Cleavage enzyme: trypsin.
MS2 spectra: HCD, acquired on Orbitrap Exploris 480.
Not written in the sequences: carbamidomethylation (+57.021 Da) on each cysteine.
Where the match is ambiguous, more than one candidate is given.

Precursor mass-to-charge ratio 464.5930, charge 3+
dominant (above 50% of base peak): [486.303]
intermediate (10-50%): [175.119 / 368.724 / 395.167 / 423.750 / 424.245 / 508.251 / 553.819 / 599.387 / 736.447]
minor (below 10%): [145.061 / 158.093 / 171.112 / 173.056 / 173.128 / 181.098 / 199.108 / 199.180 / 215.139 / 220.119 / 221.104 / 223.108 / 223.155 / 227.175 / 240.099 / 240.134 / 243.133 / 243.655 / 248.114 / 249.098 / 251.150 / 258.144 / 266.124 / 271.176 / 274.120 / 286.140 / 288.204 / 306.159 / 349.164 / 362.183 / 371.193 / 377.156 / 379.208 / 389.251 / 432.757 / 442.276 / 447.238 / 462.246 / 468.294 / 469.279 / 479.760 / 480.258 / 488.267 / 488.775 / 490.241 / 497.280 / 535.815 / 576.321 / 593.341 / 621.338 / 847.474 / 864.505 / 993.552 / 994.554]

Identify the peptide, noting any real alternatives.
DGLLEQHIPTIR (0.99)

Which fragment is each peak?
145.061 (a2), 158.093 (y1-NH3), 171.112 (internal GL), 173.056 (b2), 175.119 (y1), 181.098 (internal PT-H2O), 199.108 (internal PT), 199.180 (internal LL-CO), 215.139 (internal TI), 223.155 (internal HI-CO), 227.175 (internal LL), 243.133 (internal LE), 243.655 (y4²⁺), 251.150 (internal HI), 258.144 (a3), 266.124 (internal QH), 271.176 (y2-NH3), 286.140 (b3), 288.204 (y2), 368.724 (y6²⁺), 371.193 (internal LEQ), 377.156 (internal EQH-H2O), 379.208 (internal QHI), 389.251 (y3), 395.167 (internal EQH), 423.750 (y7-H2O²⁺), 424.245 (y7-NH3²⁺), 432.757 (y7²⁺), 468.294 (y4-H2O), 469.279 (y4-NH3), 486.303 (y4), 497.280 (y8²⁺), 508.251 (internal LEQH), 553.819 (y9²⁺), 599.387 (y5), 736.447 (y6), 847.474 (y7-NH3), 864.505 (y7), 993.552 (y8), 994.554 (y8 isotope)

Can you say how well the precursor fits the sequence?
That is an error of +0.2 ppm, since the calculated m/z is 464.5929.